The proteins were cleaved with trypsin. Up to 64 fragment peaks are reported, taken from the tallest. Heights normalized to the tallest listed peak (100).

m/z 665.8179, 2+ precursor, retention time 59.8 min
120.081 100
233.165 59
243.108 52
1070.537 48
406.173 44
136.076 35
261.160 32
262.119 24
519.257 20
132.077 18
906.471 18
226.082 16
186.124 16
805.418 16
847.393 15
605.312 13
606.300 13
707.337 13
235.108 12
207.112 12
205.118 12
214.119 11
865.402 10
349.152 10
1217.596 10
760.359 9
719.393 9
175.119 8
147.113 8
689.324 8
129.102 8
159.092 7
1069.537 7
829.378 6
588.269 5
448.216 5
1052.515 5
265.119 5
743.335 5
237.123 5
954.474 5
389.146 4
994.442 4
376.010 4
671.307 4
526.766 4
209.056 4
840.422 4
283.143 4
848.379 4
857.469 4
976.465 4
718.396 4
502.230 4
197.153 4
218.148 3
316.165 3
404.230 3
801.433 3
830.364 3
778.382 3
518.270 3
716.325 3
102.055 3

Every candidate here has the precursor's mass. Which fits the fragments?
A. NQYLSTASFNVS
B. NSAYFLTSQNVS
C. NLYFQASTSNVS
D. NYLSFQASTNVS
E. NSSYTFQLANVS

It's A: NQYLSTASFNVS. Matched b and y ion counts: 8 for A, 1 for B, 1 for C, 1 for D and 1 for E.

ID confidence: 99%
Matched peaks: 205.118 -> y2, 243.108 -> b2, 406.173 -> b3, 519.257 -> b4, 606.300 -> b5, 707.337 -> b6, 778.382 -> b7, 865.402 -> b8, 448.216 -> y4-H2O, 1070.537 -> y10-H2O, 226.082 -> b2-NH3, 389.146 -> b3-NH3, 502.230 -> b4-NH3, 588.269 -> b5-H2O, 689.324 -> b6-H2O, 760.359 -> b7-H2O, 847.393 -> b8-H2O, 848.379 -> b8-NH3, 186.124 -> NV-CO internal, 207.112 -> SF-CO internal, 214.119 -> NV internal, 235.108 -> SF internal, 262.119 -> FN internal, 349.152 -> SFN internal, 120.081 -> immonium F, 136.076 -> immonium Y